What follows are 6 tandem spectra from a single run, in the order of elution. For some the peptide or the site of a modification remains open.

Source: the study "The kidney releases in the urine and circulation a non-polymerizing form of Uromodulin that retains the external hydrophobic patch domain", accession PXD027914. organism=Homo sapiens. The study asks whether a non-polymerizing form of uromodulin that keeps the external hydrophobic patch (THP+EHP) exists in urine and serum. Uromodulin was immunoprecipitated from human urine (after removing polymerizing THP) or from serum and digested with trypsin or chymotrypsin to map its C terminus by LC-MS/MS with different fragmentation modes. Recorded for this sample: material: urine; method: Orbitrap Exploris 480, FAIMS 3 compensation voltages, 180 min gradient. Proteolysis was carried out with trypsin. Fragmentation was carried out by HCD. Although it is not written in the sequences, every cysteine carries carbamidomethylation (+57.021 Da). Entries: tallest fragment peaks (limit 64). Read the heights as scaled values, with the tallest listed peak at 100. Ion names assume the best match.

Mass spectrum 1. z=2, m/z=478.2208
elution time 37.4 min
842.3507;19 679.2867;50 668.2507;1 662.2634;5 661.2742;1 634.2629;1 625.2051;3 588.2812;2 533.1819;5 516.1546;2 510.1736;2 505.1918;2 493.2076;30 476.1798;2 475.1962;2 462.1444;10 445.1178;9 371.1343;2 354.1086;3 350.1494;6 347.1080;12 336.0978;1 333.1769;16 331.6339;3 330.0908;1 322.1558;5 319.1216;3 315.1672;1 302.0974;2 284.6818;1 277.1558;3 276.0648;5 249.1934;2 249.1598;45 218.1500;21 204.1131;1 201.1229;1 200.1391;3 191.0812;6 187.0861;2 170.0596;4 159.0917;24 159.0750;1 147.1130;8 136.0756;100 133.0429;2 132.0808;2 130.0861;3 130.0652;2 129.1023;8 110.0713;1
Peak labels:
m/z 129.1023: y1-H2O
m/z 130.0861: y1-NH3
m/z 133.0429: imm. C(cam)
m/z 136.0756: imm. Y
m/z 147.1130: y1
m/z 159.0917: imm. W
m/z 200.1391: y2-H2O
m/z 201.1229: y2-NH3
m/z 218.1500: y2
m/z 249.1598: a2
m/z 276.0648: internal CD
m/z 277.1558: b2
m/z 315.1672: y3-H2O
m/z 322.1558: internal YW-CO
m/z 331.6339: y5-NH3^2
m/z 333.1769: y3
m/z 350.1494: internal YW
m/z 462.1444: internal WCD
m/z 475.1962: y4-H2O
m/z 476.1798: y4-NH3
m/z 493.2076: y4
m/z 533.1819: internal WCDA
m/z 625.2051: internal YWCD
m/z 661.2742: y5-H2O
m/z 662.2634: y5-NH3
m/z 679.2867: y5
m/z 842.3507: y6
Possible sequences:
1) LYWCDAK: 0.99
Organism: Homo sapiens
Measured neutral mass: 954.427 Da

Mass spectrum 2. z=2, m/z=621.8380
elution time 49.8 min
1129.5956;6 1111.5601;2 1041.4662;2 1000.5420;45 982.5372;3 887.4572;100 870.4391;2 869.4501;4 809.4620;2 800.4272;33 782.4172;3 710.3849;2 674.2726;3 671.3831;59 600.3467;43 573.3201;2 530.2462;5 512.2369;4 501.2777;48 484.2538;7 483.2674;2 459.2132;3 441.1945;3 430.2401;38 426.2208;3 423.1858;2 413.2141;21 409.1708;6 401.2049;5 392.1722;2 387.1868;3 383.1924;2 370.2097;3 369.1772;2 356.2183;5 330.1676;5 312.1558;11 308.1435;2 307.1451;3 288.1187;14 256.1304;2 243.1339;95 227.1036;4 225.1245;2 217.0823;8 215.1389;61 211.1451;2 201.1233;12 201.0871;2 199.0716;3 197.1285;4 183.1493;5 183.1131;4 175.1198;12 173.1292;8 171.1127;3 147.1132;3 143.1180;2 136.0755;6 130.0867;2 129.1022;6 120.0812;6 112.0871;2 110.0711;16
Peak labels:
m/z 112.0871: imm. R-NH3
m/z 143.1180: internal AV-CO
m/z 171.1127: internal AV
m/z 173.1292: internal IS-CO
m/z 175.1198: y1
m/z 183.1131: internal IS-H2O
m/z 199.0716: internal SE-H2O
m/z 201.0871: internal EA
m/z 201.1233: internal IS
m/z 215.1389: a2
m/z 217.0823: internal SE
m/z 225.1245: b2-H2O
m/z 243.1339: b2
m/z 256.1304: internal PGT
m/z 288.1187: internal SEA
m/z 312.1558: internal EIS-H2O
m/z 330.1676: internal EIS
m/z 356.2183: b3
m/z 387.1868: internal SEAV
m/z 401.2049: internal ISEA
m/z 413.2141: y4-NH3
m/z 430.2401: y4
m/z 483.2674: y5-H2O
m/z 484.2538: y5-NH3
m/z 501.2777: y5
m/z 600.3467: y6
m/z 671.3831: y7
m/z 782.4172: y8-H2O
m/z 800.4272: y8
m/z 869.4501: y9-H2O
m/z 870.4391: y9-NH3
m/z 887.4572: y9
m/z 982.5372: y10-H2O
m/z 1000.5420: y10
Possible sequences:
1) LEISEAVAPGTR: 0.99
Organism: Homo sapiens
Measured neutral mass: 1241.661 Da

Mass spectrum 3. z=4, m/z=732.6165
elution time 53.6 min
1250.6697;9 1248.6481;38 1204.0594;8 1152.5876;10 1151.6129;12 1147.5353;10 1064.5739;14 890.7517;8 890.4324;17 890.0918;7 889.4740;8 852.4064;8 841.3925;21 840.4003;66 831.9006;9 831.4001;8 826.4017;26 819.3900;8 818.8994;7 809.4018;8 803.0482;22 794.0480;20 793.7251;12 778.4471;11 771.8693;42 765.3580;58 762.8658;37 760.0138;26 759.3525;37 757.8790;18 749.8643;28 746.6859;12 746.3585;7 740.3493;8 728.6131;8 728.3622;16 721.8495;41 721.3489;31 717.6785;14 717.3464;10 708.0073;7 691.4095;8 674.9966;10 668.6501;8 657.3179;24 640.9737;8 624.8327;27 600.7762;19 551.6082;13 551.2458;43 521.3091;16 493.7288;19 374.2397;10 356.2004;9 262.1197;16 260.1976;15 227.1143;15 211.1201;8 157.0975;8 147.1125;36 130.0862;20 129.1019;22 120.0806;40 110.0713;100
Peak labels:
m/z 110.0713: imm. H
m/z 120.0806: imm. F
m/z 129.1019: y1-H2O
m/z 130.0862: y1-NH3
m/z 147.1125: y1
m/z 227.1143: b2-NH3
m/z 260.1976: y2
m/z 262.1197: internal FN
m/z 356.2004: b6^2
m/z 374.2397: y3
m/z 493.7288: b8^2
m/z 521.3091: y4
m/z 551.2458: b9^2
m/z 600.7762: b10^2
m/z 624.8327: y12^2
m/z 640.9737: b17^3
m/z 657.3179: b11^2
m/z 691.4095: y6
m/z 717.3464: b19^3
m/z 717.6785: b19^3 isotope
m/z 721.3489: b12^2
m/z 721.8495: b12^2 isotope
m/z 728.3622: p-NH3^4
m/z 728.6131: p-NH3^4 isotope
m/z 746.3585: b20^3
m/z 762.8658: b13-H2O^2
m/z 765.3580: b21^3
m/z 771.8693: b13^2
m/z 778.4471: y7
m/z 803.0482: b22^3
m/z 831.4001: b14-H2O^2
m/z 831.9006: b14-H2O^2 isotope
m/z 840.4003: b14^2
m/z 889.4740: y8-NH3
m/z 890.0918: b24^3
m/z 890.4324: b24^3 isotope
m/z 1064.5739: y10
m/z 1147.5353: b21^2
m/z 1151.6129: y11
m/z 1248.6481: y12
Possible sequences:
1) SRPVRDCDDVLQTHPSGTQSGIFNIK: 0.99
Organism: Homo sapiens
Measured neutral mass: 2926.437 Da

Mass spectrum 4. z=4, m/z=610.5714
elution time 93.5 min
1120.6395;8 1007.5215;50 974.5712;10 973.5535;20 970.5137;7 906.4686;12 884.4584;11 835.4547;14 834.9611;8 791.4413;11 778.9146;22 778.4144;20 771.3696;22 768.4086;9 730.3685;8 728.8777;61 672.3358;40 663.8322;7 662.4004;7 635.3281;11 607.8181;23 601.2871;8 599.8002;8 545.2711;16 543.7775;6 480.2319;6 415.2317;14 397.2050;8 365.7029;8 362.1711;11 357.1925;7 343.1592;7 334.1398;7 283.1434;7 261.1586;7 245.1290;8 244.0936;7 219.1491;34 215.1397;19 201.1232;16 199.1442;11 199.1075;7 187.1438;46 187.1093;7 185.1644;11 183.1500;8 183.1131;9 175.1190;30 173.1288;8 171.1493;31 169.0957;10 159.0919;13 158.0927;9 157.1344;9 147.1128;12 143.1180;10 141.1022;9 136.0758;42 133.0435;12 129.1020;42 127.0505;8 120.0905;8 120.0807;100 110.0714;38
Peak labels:
m/z 120.0807: imm. F
m/z 158.0927: y1-NH3
m/z 175.1190: y1
m/z 283.1434: b3-H2O
m/z 357.1925: y3-NH3
m/z 365.7029: y6^2
m/z 543.7775: y9^2
m/z 545.2711: b5
m/z 607.8181: y10^2
m/z 663.8322: y11-NH3^2
m/z 672.3358: y11^2
m/z 728.8777: y12^2
m/z 771.3696: b7
m/z 778.4144: y13^2
m/z 778.9146: y13^2 isotope
m/z 834.9611: y14^2
m/z 884.4584: b8
Possible sequences:
1) DGKPFPELVLEQQLDREAQAR: 0.90
Organism: Homo sapiens
Measured neutral mass: 2438.256 Da

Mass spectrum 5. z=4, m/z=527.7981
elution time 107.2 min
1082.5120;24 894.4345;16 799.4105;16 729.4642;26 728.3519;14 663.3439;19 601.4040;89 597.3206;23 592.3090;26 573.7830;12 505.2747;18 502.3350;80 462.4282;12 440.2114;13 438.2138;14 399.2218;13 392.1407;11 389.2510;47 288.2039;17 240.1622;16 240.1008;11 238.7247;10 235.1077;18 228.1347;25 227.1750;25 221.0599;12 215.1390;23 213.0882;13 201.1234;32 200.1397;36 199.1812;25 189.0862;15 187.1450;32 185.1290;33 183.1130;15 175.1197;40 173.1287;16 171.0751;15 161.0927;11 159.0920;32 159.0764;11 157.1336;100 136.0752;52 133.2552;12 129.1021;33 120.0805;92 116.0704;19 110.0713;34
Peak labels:
m/z 110.0713: imm. H
m/z 157.1336: a2
m/z 175.1197: y1
m/z 185.1290: b2
m/z 288.2039: y2
m/z 389.2510: y3
m/z 502.3350: y4
m/z 505.2747: b10^2
m/z 601.4040: y5
m/z 729.4642: y6
Possible sequences:
1) ALSTSELGHLEQLQVLTLR: 0.90
Organism: Homo sapiens
Measured neutral mass: 2107.163 Da

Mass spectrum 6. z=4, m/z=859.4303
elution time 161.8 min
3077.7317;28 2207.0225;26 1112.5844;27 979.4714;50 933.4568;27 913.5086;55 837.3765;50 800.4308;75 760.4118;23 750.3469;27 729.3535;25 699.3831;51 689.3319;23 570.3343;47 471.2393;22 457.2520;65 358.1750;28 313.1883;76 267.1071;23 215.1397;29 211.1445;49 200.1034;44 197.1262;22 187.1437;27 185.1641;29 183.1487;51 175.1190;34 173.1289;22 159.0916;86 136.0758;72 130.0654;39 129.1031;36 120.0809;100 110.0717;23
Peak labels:
m/z 110.0717: imm. H
m/z 159.0916: imm. W
m/z 175.1190: y1
m/z 457.2520: y5
m/z 570.3343: y6
m/z 699.3831: y7
m/z 800.4308: y8
m/z 913.5086: y9
Possible sequences:
1) [Gln->pyro-Glu]-QMDCNWELHKEVGTTPIVTWLLTEIPAGGR: 0.60
2) none of these: 0.40
Measured neutral mass: 3433.692 Da